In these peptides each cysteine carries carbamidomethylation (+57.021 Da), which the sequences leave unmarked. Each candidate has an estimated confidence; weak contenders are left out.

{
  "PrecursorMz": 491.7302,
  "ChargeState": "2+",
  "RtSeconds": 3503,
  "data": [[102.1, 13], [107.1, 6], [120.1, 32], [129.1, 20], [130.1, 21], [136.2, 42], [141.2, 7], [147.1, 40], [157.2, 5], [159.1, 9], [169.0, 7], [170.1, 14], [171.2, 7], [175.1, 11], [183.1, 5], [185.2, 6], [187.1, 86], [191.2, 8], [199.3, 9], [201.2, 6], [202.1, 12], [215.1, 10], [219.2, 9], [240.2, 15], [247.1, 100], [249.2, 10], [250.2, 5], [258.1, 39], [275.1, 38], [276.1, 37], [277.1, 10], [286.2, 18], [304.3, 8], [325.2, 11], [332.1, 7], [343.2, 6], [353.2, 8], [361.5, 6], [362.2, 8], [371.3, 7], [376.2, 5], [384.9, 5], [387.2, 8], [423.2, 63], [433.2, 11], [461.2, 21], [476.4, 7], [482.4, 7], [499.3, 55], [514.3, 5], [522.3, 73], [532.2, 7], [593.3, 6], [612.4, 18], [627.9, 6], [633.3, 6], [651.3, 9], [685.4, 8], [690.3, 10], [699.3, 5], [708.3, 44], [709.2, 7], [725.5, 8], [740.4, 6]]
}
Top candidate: (pyro)-QYGEVFEK
Chance of being right: 99%
Lower-ranked matches: none
Modifications: cyclisation to pyroglutamate on the N-terminus
Formula: C46H63N9O15
Calculated monoisotopic mass: 981.4444 Da
Explained intensity: 53%
Backbone bonds with an ion: 5 of 7
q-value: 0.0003
Stretches of unproven order: Q1-Y2, F6-E7
Peak assignments:
  147.1 y1
  423.2 y3
  522.3 y4
  651.3 y5
  708.3 y6
  275.1 b2
  332.1 b3
  461.2 b4
  129.1 y1-H2O
  130.1 y1-NH3
  633.3 y5-H2O
  247.1 a2
  304.3 a3
  433.2 a4
  532.2 a5
  258.1 b2-NH3 or y2-H2O
  690.3 y6-H2O or b6-NH3
  120.1 imm(F)
  136.2 imm(Y)
  709.2 y6 isotope

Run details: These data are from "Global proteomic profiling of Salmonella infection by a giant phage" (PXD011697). Species: Salmonella phage SPN3US. Sample details: material: cells; medium: M9CA medium with glucose. Enzymatic digestion was performed using trypsin. Acquisition was done on Orbitrap Fusion Lumos. Fragments were measured at unit resolution, so match them within 0.5 m/z.